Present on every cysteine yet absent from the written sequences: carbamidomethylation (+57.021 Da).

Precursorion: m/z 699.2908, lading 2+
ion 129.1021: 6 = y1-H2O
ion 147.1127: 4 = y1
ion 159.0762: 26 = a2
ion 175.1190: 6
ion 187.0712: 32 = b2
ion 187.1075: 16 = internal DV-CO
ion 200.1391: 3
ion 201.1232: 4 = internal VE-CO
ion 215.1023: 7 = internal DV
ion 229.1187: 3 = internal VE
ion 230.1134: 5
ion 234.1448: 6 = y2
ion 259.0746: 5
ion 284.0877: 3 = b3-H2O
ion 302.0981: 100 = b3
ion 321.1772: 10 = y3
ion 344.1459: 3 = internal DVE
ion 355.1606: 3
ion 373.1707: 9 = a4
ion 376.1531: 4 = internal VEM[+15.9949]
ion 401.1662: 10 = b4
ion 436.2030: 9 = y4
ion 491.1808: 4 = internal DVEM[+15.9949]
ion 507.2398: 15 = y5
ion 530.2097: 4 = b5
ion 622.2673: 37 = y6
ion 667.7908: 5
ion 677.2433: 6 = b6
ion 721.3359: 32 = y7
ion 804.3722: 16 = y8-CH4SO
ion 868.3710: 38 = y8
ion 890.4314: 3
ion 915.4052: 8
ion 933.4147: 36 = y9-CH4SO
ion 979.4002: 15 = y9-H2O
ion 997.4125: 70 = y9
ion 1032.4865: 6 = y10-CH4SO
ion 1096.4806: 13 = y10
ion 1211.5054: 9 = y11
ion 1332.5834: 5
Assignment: DADVEM[+15.9949]VDADSSK
Confidence: 0.99
Elemental formula: C54H88N14O27S; Monoisotopic mass: 1396.5664 Da; Bonds covered: 11 of 12; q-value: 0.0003; Precursor neutral mass: 1396.567 Da

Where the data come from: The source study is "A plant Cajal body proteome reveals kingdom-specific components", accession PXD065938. Derived from Nicotiana benthamiana. Recorded for this sample: material: leaf nuclear fractions and isolated Cajal bodies; extract: fluorescence-activated sorted nuclei and particles, crosslink reversed; method: label-free, Orbitrap Exploris 480, top20 HCD; pooled peak list. Cleavage enzyme: trypsin. Fragments with a clear isotope pattern were recalculated as singly charged ions.